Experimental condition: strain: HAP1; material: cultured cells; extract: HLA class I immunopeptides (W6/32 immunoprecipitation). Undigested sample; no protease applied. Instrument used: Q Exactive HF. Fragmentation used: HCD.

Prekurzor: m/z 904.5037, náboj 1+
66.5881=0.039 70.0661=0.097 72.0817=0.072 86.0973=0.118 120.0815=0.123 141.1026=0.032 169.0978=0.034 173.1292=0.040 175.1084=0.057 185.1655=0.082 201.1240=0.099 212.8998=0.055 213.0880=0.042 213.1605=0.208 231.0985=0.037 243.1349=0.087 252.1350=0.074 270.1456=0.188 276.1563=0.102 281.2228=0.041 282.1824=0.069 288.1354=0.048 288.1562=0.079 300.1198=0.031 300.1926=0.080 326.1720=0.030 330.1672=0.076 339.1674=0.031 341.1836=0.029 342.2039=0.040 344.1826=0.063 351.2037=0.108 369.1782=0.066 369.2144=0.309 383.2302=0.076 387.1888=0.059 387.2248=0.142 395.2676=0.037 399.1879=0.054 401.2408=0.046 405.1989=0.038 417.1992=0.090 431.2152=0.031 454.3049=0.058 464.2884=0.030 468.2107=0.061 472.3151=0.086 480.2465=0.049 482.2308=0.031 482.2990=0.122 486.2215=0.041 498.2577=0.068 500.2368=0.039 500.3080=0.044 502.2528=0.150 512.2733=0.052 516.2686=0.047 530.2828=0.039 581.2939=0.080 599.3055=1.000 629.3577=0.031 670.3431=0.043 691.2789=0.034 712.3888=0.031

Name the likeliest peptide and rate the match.
VLSSIETGV
Assignment confidence: 0.99

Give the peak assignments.
72.0817 (V immonium), 86.0973 (L/I immonium), 175.1084 (y2), 185.1655 (a2), 213.1605 (b2), 270.1456 (LSS-H2O internal), 276.1563 (y3), 288.1562 (LSS internal), 300.1926 (b3), 326.1720 (IET-H2O internal), 330.1672 (SIE internal), 344.1826 (IET internal), 369.2144 (b4-H2O), 387.1888 (y4-H2O), 387.2248 (b4), 401.2408 (LSSI internal), 405.1989 (y4), 417.1992 (SSIE internal), 431.2152 (SIET internal), 472.3151 (a5), 482.2990 (b5-H2O), 500.3080 (b5), 629.3577 (b6), 712.3888 (b7-H2O)

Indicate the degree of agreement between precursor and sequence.
Theoretical m/z 904.4986; mass error +5.7 ppm.

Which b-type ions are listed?
b2, b3, b4, b5 and b6.